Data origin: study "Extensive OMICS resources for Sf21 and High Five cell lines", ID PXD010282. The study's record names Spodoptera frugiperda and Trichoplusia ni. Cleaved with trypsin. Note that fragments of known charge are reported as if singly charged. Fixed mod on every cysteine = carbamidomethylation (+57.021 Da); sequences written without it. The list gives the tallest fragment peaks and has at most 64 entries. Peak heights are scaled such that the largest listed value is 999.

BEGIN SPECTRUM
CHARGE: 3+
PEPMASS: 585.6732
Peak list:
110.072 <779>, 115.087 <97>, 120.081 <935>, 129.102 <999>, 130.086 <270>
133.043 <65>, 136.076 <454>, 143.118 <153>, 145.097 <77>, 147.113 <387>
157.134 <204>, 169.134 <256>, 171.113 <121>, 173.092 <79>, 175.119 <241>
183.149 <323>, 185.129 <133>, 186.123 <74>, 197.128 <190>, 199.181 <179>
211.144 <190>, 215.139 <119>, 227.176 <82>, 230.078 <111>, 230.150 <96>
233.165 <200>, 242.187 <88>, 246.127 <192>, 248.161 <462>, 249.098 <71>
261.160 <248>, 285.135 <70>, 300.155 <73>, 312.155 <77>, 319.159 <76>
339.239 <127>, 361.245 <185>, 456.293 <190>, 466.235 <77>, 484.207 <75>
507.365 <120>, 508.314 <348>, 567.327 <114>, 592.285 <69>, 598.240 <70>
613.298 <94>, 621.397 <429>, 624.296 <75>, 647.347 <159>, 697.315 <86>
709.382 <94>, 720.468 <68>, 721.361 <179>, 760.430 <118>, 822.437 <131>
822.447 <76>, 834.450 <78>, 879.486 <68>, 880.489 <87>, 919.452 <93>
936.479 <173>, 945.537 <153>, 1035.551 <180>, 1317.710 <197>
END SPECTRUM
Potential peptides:
* VPLKPVDGDNVIFITK (99%)
Modifications: none | Chemical formula: C82H135N19O23 | Share of listed intensity explained: 45% | Bonds covered: 8 of 15 | Protein: Ribonuclease P protein subunit p20 (LOC118269384, A0A2H1VEU6) | Position in protein: 31-46 | Organism: Spodoptera frugiperda | Precursor neutral mass: 1753.998 Da | Order not fixed by the main ion series: V1-P2, L3-K4, P5-N10
Ions assigned: 129.102 y1-H2O+ | 120.081 imm. F | 248.161 y2+ | 621.397 y5+ | 147.113 y1+ | 508.314 y4+ | 130.086 y1-NH3+ | 169.134 a2+ | 1317.710 y12+ | 197.128 b2+ | 211.144 b4-NH3++ | 361.245 y3+ | 1035.551 b10+ | 339.239 internal PLK | 230.150 y2-H2O+ | 312.155 internal PVD | 484.207 internal PVDGD | 720.468 y6+